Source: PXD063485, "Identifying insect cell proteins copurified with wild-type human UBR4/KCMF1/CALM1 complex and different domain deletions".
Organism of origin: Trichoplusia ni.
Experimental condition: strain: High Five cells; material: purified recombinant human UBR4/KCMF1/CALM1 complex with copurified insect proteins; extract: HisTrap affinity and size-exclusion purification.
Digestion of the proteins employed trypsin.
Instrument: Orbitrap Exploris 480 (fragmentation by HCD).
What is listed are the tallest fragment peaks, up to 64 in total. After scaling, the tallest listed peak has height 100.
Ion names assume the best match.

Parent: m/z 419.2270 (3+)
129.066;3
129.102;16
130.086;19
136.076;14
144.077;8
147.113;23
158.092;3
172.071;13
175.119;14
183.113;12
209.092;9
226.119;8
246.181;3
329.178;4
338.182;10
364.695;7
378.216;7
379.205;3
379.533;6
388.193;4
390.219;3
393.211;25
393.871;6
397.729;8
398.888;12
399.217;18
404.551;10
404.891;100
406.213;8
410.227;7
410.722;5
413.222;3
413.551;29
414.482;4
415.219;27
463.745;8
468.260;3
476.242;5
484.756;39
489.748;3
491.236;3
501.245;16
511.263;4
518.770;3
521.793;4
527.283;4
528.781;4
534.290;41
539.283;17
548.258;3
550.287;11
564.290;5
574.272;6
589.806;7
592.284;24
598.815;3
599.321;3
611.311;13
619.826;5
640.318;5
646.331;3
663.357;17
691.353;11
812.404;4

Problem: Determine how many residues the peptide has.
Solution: It contains 9 residues.

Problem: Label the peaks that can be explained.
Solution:
175.119 → y(1) +R
338.182 → y(2) +Y
501.245 → y(3) +Y
329.178 → y(4) 2+ +R
364.695 → y(5) 2+ +A
415.219 → y(6) 2+ +T
172.071 → b(1) +[+43.0058]-Q
599.321 → b(5)
378.216 → b(6) 2+ +R
158.092 → y(1)-NH3
640.318 → y(4)-NH3
812.404 → y(6)-NH3
406.213 → y(6)-H2O 2+
484.756 → y(7)-NH3 2+
534.290 → y(8)-NH3 2+
511.263 → b(4)-NH3
144.077 → a(1)
413.222 → prec-H2O 3+
413.551 → prec-NH3 3+
136.076 → immonium Y

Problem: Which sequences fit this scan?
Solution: [+43.0058]-QVRTARYYR [0.85]

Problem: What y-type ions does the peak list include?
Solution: y1, y2, y3, y4, y5 and y6.